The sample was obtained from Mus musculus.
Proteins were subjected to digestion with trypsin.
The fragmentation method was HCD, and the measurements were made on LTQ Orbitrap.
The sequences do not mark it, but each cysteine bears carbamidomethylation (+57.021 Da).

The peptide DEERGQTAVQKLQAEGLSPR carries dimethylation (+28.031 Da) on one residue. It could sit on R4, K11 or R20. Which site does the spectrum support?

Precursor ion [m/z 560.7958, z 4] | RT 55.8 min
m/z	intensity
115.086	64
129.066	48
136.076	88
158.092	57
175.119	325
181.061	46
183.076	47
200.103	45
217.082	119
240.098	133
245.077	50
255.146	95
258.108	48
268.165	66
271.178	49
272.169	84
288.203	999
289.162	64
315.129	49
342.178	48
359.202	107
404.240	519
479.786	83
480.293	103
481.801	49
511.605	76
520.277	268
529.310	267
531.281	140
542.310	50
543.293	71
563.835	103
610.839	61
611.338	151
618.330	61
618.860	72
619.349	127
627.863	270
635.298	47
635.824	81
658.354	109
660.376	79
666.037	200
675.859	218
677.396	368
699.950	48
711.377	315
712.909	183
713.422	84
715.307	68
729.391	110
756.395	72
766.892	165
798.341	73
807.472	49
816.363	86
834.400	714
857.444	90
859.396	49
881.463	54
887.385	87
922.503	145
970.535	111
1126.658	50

Placement on K11 fits y11++ at 627.863, y12++ at 677.396 and y13++ at 712.909; placement on R4 does not. Looking at y1 at 175.119, y5 at 529.310 and y9 at 970.535, the match is with K11, not with R20. With the modification at K11, the peptide reads DEERGQTAVQK[+28.0313]LQAEGLSPR.

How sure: fairly high, 90%
Ions assigned:
158.092 → y1-NH3
175.119 → y1
200.103 → int QA
217.082 → a2
240.098 → int AEG-H2O
245.077 → b2
255.146 → y2-NH3
258.108 → int AEG
272.169 → y2
342.178 → y3-NH3
359.202 → y3
529.310 → y5
563.835 → y10++
618.860 → y11-H2O++
619.349 → y11-NH3++
627.863 → y11++
635.824 → b11++
658.354 → y6
666.037 → y18+++
677.396 → y12++
711.377 → y7-H2O
712.909 → y13++
715.307 → b6
729.391 → y7
756.395 → b13++
798.341 → b7-H2O
857.444 → y8
859.396 → a8
887.385 → b8
970.535 → y9
1126.658 → y10